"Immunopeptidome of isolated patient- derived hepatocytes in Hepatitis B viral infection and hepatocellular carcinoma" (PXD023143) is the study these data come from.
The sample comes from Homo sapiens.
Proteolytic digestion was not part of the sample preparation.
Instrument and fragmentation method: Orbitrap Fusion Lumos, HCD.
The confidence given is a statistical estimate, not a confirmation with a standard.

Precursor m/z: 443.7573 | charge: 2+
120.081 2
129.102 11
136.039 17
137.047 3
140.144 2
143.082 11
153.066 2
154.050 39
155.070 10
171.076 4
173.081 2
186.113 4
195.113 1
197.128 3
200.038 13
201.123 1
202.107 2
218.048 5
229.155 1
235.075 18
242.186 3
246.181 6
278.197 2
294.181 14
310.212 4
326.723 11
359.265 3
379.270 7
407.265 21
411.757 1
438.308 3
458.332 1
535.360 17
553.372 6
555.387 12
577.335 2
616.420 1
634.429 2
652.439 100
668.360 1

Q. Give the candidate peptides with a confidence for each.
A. SM(+15.99)PPVIKV [99%]

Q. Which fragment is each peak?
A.
- y2+, 246.18
- y3+, 359.27
- y4+, 458.33
- y5+, 555.39
- y5++, 278.20
- y6+, 652.44
- y6++, 326.72
- b2+, 235.08
- y2-NH3+, 229.16
- b2-CH4SO+, 171.08
- b6-CH4SO+, 577.34
- parent-CH4SO++, 411.76
- PP internal, 195.11
- PV internal, 197.13
- IK internal, 242.19
- PPV internal, 294.18
- PVI internal, 310.21
- PPVI internal, 407.27
- PVIK internal, 438.31
- PPVIK internal, 535.36

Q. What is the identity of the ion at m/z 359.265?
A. The signal at m/z 359.265 corresponds to y3+, namely the last 3 residues (IKV), charge 1+.

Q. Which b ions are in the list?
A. b2.

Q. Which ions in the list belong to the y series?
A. y2, y3, y4, y5 and y6.